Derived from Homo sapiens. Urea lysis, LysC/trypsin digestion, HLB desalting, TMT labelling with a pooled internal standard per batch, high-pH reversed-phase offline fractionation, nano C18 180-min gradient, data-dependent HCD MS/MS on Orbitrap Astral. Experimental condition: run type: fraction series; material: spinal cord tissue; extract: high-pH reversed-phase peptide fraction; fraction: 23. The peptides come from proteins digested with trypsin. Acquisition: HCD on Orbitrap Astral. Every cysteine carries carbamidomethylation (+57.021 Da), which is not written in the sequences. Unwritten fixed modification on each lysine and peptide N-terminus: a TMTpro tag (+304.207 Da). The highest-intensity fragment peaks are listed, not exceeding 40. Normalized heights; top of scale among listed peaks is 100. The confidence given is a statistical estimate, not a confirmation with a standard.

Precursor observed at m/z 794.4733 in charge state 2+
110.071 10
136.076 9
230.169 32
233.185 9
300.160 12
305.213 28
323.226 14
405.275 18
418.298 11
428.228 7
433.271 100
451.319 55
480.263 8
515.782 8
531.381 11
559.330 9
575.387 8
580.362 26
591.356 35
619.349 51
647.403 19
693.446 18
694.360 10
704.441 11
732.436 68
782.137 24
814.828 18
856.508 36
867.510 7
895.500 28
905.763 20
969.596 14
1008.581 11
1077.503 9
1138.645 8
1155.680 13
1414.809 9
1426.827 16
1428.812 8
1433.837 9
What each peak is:
mz,ion
451.319,y1
580.362,y2
693.446,y3
856.508,y4
969.596,y5
1155.680,y6
433.271,b1
619.349,b2
732.436,b3
895.500,b4
1008.581,b5
1138.645,y6-NH3
405.275,a1
591.356,a2
704.441,a3
136.076,immonium Y
305.213,cleaved tag
Hits:
  QWLYLEK [99%]
Modified residues: only the fixed ones; Elemental formula: C64[13C]14H120N12[15N]4O18; Precursor error: +0.2 ppm; Intensity explained: 65%; Bonds covered: 6 of 6; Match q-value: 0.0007; From protein: Heat shock 70 kDa protein 12A (HSPA12A, O43301); Protein positions: 132-138; Taxon: Homo sapiens; Stretches of unproven order: none